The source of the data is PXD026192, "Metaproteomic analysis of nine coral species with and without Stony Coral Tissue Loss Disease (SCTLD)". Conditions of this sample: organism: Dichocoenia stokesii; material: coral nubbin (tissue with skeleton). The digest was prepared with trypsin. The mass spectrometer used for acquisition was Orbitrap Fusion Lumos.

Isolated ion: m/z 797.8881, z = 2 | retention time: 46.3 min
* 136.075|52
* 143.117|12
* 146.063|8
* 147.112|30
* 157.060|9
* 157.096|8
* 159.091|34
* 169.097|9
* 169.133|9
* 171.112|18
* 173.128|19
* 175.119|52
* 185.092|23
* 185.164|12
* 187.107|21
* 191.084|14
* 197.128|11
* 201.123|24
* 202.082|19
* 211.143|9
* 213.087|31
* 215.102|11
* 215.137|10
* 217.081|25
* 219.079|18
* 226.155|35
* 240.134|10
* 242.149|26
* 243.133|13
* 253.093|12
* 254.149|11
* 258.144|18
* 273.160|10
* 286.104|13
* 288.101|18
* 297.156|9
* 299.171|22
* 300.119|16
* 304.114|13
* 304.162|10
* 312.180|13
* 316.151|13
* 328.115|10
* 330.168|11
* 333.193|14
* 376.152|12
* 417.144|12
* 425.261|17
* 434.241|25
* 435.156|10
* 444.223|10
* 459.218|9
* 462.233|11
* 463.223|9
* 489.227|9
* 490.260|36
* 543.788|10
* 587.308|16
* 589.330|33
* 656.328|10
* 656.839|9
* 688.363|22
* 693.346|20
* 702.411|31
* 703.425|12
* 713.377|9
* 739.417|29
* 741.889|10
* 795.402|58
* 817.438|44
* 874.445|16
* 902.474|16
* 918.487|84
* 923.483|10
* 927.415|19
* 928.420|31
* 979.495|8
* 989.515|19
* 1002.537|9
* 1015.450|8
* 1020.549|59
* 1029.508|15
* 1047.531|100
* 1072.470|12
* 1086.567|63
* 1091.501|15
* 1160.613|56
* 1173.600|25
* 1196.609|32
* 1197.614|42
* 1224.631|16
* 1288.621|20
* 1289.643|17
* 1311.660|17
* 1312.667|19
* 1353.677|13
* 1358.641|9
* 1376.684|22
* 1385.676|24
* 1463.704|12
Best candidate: MSSELETN(deam)IVSVER
Reliability: firm, 99%
Alternative assignments: nothing close
Modifications: deamidation on N8
Formula: C65H111N17O27S
Calculated mass: 1593.7556 Da
Precursor neutral mass: 1593.762 Da
Assigned peaks:
y1 175.119
a2 191.084
b2 219.079
int SSE-H2O 286.104
b3-H2O 288.101
int SSE 304.114
y2 304.162
int SVE 316.151
int SEL 330.168
b4-H2O 417.144
b4 435.156
y4 490.260
y5 589.330
y6 702.411
y7 817.438
y8 918.487
y9-H2O 1029.508
y9 1047.531
y10 1160.613
y11 1289.643
y12 1376.684
y13 1463.704